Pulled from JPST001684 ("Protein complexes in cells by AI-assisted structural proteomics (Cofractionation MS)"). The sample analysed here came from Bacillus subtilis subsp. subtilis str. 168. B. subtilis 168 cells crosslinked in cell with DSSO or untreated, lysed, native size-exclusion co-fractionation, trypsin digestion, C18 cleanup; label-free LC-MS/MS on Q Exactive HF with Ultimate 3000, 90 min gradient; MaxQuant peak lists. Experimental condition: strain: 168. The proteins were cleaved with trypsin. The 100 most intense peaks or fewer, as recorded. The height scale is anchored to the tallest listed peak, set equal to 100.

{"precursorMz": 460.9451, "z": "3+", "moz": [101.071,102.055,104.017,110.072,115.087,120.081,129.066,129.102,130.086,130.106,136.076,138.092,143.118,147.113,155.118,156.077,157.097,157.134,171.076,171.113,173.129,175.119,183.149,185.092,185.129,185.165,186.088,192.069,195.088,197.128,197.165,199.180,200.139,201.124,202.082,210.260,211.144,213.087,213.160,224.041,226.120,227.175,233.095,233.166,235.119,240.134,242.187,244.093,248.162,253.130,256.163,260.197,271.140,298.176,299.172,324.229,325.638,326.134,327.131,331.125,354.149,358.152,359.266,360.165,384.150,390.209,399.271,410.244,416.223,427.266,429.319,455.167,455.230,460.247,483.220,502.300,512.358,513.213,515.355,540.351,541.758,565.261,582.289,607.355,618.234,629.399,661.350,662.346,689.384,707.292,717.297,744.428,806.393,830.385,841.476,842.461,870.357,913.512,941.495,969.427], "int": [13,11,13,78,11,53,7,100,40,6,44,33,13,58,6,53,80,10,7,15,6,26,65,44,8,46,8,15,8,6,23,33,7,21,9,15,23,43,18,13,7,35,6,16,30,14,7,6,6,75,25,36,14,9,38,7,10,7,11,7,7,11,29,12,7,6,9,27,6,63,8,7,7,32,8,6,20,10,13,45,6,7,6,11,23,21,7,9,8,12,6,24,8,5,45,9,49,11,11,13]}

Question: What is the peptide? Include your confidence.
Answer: KQGILPDNGVVLK
Estimated probability: 0.99
Lower-ranked matches: -

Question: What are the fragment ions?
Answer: 101.071: imm Q | 120.081: b2-H2O++ | 129.102: y1-H2O | 130.086: y1-NH3 | 130.106: y1-H2O iso1 | 147.113: y1 | 240.134: b2-NH3 | 242.187: y2-H2O | 260.197: y2 | 271.140: int(NGV) | 299.172: int(QGI) | 324.229: int(ILP) | 327.131: int(PDN) | 359.266: y3 | 384.150: int(PDNG) | 399.271: a4 | 410.244: b4-NH3 | 427.266: b4 | 483.220: int(PDNGV) | 512.358: a5 | 515.355: y5 | 540.351: b5 | 582.289: int(PDNGVV) | 629.399: y6 | 744.428: y7 | 841.476: y8